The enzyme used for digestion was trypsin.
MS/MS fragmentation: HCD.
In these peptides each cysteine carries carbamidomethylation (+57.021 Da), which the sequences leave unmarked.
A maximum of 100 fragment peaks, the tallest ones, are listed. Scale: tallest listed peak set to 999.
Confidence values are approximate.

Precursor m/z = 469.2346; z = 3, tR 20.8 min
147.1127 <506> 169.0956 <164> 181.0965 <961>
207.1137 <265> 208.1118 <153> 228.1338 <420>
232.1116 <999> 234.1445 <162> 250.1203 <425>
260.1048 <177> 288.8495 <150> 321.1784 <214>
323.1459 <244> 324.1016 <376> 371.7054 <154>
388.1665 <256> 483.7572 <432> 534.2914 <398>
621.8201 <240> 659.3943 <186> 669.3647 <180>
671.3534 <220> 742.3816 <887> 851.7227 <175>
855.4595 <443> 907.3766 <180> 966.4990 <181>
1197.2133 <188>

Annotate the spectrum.
* 147.1127 = y1 +K
* 234.1445 = y2 +S
* 321.1784 = y3 +S
* 534.2914 = y5 +NV
* 671.3534 = y6 +H
* 742.3816 = y7 +A
* 855.4595 = y8 +I
* 621.8201 = y11 2+ +CVQ
* 324.1016 = b2 +YC
* 966.4990 = y9-NH3
* 483.7572 = y9-NH3 2+
* 228.1338 = internal-VQ
* 232.1116 = internal-CV-CO
* 260.1048 = internal-CV
* 323.1459 = internal-AHN
* 388.1665 = internal-CVQ

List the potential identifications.
YCVQIAHNVSSK
Confidence: firm

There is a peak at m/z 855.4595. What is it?
Ion y8 is the peak at m/z 855.4595: the last 8 residues (IAHNVSSK), charge 1+.